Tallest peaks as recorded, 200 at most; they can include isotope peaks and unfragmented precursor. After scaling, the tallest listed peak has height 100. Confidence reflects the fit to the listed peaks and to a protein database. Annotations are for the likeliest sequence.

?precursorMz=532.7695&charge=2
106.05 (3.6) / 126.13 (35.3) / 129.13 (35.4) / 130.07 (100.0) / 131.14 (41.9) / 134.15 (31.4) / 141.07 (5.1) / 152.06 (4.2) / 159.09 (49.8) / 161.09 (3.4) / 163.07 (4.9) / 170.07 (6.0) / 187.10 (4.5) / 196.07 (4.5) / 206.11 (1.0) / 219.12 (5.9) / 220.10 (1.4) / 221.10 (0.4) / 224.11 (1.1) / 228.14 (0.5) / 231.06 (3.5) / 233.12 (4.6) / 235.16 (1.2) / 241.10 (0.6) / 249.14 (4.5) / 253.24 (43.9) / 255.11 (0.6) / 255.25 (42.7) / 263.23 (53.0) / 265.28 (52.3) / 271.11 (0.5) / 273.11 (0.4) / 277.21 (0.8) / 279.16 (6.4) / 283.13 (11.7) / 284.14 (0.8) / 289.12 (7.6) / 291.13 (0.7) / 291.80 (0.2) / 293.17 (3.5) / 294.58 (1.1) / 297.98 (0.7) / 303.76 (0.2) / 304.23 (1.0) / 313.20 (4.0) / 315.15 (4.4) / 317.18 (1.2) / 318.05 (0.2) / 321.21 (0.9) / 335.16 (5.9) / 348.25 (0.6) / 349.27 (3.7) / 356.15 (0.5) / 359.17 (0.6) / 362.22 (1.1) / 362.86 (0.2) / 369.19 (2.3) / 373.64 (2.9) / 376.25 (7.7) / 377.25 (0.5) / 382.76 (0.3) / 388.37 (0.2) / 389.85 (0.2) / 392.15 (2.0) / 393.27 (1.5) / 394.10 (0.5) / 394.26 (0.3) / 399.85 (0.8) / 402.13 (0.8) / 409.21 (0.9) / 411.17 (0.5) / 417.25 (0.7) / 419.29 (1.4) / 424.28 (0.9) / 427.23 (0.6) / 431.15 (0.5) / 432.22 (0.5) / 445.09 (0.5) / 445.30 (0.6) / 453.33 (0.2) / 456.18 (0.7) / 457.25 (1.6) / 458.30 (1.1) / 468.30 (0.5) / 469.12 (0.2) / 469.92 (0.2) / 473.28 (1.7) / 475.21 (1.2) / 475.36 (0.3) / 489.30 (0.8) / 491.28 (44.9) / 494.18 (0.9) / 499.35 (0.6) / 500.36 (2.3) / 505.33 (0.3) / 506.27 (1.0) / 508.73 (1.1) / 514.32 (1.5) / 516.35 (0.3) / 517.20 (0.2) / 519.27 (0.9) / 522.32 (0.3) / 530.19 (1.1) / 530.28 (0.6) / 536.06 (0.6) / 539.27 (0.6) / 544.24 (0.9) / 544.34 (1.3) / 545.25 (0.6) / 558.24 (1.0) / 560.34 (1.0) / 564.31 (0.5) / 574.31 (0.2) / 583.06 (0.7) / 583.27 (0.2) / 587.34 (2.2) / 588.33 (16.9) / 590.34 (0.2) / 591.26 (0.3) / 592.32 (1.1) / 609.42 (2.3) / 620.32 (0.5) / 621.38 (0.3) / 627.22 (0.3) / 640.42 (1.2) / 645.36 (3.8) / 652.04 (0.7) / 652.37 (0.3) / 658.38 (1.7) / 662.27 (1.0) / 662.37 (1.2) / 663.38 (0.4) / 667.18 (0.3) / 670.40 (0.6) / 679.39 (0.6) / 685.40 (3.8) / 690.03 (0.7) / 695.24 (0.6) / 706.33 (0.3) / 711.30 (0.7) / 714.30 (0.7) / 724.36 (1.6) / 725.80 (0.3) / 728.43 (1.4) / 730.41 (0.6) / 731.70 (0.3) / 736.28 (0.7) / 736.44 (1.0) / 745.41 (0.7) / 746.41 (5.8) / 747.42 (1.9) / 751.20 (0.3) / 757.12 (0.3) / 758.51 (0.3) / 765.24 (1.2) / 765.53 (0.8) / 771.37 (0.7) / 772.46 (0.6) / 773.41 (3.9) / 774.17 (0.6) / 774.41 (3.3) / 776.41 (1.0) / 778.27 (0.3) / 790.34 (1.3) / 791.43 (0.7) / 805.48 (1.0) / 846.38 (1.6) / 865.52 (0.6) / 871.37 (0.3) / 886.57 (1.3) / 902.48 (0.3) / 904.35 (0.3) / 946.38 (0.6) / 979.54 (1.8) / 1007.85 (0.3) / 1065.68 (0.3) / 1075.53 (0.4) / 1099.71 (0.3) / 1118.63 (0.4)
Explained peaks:
y(1): 106.05
y(2): 163.07
y(3): 291.13
b(1): 376.25
b(2): 491.28
b(3): 588.33
b(5): 902.48
a(1): 348.25
a(3): 560.34
imm W: 159.09
tag reporter: 126.13
tag reporter: 129.13
tag reporter: 131.14
tag reporter: 134.15
b(1) 13C: 377.25
Suggested sequence: (tmtpro)-ADPWQGS
Assignment confidence: probable, 95%
Close rivals: nothing close
Modifications: a TMTpro tag on the N-terminus
Chemical formula: C41[13C]7H70N10[15N]2O15
Theoretical neutral mass: 1063.5259 Da
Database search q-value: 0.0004
Order taken from the database: none

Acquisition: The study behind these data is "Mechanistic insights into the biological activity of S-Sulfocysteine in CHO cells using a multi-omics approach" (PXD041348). Sample origin: Cricetulus griseus. Sample details: run type: fraction series; strain: CHO-K1 GS; material: cells; extract: tryptic peptides, high pH reversed-phase fraction; fraction: fraction 1. Peptides were generated by digestion with trypsin. Instrument used: timsTOF Pro.